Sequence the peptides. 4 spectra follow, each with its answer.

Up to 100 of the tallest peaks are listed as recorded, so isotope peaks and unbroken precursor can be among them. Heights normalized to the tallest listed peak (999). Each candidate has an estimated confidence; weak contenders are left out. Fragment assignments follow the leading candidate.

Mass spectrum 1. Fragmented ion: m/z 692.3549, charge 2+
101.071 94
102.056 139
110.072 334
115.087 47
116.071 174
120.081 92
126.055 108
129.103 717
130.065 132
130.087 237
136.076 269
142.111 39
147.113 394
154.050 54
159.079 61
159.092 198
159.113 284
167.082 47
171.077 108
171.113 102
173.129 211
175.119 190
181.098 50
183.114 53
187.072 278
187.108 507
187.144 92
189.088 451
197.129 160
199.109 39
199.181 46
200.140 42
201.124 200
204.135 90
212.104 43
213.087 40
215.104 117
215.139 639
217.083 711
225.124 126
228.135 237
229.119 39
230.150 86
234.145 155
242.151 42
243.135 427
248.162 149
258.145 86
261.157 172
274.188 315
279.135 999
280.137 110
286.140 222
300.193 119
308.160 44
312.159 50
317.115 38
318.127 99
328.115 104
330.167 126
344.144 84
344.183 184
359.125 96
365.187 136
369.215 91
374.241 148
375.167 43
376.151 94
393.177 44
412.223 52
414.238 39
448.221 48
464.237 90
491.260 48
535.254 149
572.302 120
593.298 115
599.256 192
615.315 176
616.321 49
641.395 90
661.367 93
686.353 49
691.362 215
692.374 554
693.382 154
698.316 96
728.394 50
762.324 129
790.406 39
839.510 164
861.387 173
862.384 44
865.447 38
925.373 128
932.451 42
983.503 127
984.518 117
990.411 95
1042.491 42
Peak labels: 147.113 y_1 +K, 248.162 y_2 +T, 491.260 y_4 +GW, 661.367 y_6 +GI, 790.406 y_7 +E, 464.237 y_8^2 +H, 1042.491 y_9 +D, 243.135 b_2 +EL, 129.103 y_1-18, 130.087 y_1-17, 230.150 y_2-18, 225.124 b_2-18, 932.451 b_9-18, 102.056 a_1, 215.139 a_2, 228.135 int(GIG), 110.072 immonium H, 159.092 immonium W
Best candidate: ELVDHEGIGWTK 0.90
Molecular formula: C62H94N16O20
Backbone bonds with an ion: 8 of 11

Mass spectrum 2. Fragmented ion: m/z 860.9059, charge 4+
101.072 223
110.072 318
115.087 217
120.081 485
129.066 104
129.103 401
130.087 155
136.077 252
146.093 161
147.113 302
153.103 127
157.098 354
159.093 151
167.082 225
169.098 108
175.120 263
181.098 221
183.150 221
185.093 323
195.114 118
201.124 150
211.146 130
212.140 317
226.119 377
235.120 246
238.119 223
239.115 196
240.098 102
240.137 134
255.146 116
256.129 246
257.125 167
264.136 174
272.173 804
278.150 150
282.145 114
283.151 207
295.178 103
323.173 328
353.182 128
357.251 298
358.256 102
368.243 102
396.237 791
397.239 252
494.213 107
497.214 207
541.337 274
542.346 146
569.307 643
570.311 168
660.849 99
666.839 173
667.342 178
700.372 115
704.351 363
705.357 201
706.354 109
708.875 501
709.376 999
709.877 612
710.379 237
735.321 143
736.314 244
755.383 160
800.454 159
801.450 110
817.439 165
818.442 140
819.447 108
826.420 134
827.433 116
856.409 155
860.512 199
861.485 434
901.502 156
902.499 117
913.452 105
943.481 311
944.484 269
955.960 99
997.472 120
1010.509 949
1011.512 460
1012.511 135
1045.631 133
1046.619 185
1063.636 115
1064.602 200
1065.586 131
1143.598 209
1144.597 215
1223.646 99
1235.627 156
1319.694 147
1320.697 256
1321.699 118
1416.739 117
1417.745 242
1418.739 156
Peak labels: 175.120 y_1 +R, 272.173 y_2 +P, 569.307 y_5 +PAE, 755.383 y_6 +W, 826.420 y_7 +A, 913.452 y_8 +S, 1010.509 y_9 +P, 1235.627 y_11 +PQ, 666.839 y_12^2 +P, 257.125 b_2 +QQ, 255.146 y_2-17, 239.115 b_2-18, 240.098 b_2-17, 735.321 b_6-18, 736.314 b_6-17, 955.960 b_16-17^2, 101.072 a_1, 856.409 precursor-18^4, 238.119 int(PSA-18), 256.129 int(PSA), 323.173 int(PPQ), 497.214 int(PHFD), 110.072 immonium H, 120.081 immonium F, 159.093 immonium W, 570.311 y_5 13C, 667.342 y_12^2 13C, 1011.512 y_9 13C, 1012.511 y_9 13C2
Best candidate: QQPHFDPQFHPQIQAQT[+79.9663]PPQPSAWPAEPR 0.90
Molecular formula: C153H219N44O46P
Backbone bonds with an ion: 10 of 28

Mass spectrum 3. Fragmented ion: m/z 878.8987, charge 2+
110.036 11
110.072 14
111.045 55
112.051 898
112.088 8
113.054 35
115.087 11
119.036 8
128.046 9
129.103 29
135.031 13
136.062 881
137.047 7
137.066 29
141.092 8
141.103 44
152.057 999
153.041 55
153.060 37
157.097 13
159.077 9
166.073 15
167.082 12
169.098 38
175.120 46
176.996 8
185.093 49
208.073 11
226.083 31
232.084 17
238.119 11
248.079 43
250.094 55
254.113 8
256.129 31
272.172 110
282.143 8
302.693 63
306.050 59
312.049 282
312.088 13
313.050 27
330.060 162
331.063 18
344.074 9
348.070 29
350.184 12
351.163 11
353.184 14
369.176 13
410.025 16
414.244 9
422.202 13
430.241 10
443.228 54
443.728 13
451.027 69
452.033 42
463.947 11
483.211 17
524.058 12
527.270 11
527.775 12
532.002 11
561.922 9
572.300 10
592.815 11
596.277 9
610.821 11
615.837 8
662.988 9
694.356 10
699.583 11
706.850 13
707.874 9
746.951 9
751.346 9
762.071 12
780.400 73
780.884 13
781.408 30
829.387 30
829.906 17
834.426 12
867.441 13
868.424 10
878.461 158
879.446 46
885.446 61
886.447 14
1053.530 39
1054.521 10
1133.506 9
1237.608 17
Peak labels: 175.120 y_1 +R, 272.172 y_2 +P, 885.446 y_9, 443.228 y_9^2, 1053.530 y_11 +PA, 527.270 y_11^2, 1237.608 y_13 +PS, 751.346 y_15^2 +PS[+79.9663], 169.098 b_2 +AP, 256.129 b_3 +S, 353.184 b_4 +P, 867.441 y_9-18, 868.424 y_9-17, 238.119 b_3-18, 422.202 b_5-98, 141.103 a_2, 829.906 precursor-98^2, 112.088 immonium R-17, 443.728 y_9^2 13C, 527.775 y_11^2 13C, 886.447 y_9 13C
Best candidate: APSPS[+79.9663]PSPAPPSGSSTPR 0.85; APSPSPS[+79.9663]PAPPSGSSTPR 0.05
Same sequence; the site is what is uncertain.
Molecular formula: C71H114N21O29P
Backbone bonds with an ion: 8 of 17

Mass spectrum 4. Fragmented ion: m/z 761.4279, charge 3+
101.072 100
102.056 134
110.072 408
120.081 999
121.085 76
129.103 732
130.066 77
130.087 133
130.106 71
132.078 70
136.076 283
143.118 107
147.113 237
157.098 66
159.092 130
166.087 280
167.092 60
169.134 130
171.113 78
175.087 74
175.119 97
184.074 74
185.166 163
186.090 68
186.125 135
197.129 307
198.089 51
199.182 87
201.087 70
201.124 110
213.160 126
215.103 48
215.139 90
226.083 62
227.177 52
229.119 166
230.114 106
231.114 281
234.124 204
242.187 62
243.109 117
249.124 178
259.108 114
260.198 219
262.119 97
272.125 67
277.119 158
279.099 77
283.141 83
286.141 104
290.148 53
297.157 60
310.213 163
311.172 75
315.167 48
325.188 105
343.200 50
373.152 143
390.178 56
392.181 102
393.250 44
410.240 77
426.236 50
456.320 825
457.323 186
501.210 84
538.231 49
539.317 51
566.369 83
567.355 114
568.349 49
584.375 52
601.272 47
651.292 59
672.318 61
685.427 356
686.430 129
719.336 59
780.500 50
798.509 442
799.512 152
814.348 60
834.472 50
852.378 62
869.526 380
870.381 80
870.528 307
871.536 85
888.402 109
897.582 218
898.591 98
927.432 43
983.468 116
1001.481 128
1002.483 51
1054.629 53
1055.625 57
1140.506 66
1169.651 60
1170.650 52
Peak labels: 147.113 y_1 +K, 260.198 y_2 +I, 456.320 y_4 +PV, 584.375 y_5 +Q, 685.427 y_6 +T, 798.509 y_7 +L, 897.582 y_8 +V, 157.098 b_2 +VG, 315.167 b_4 +GT, 672.318 b_7 +IED, 888.402 b_9 +SE, 1001.481 b_10 +L, 130.087 y_1-17, 242.187 y_2-18, 567.355 y_5-17, 780.500 y_7-18, 297.157 b_4-18, 410.240 b_5-18, 870.381 b_9-18, 983.468 b_10-18, 129.103 a_2, 186.125 a_3, 272.125 int(VDG), 286.141 int(DGL), 310.213 int(PVI), 325.188 int(QPV), 343.200 int(LTQ), 426.236 int(TQPV), 101.072 immonium Q, 102.056 immonium E, 130.106 a_2 13C, 457.323 y_4 13C, 686.430 y_6 13C, 799.512 y_7 13C, 898.591 y_8 13C, 1002.483 b_10 13C
Best candidate: VGGTIEDSELVDGLVLTQPVIK 0.90
Molecular formula: C101H172N24O35
Backbone bonds with an ion: 12 of 21

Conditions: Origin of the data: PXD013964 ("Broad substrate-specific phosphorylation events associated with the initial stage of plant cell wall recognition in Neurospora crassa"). The sample originates from Neurospora crassa. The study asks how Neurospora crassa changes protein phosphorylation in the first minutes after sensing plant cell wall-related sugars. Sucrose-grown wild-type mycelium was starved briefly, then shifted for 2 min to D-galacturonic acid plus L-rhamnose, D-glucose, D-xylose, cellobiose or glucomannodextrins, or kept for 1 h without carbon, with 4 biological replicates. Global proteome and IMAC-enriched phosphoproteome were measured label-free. The enzyme used for digestion was trypsin. Measurements were performed with Q Exactive as the instrument.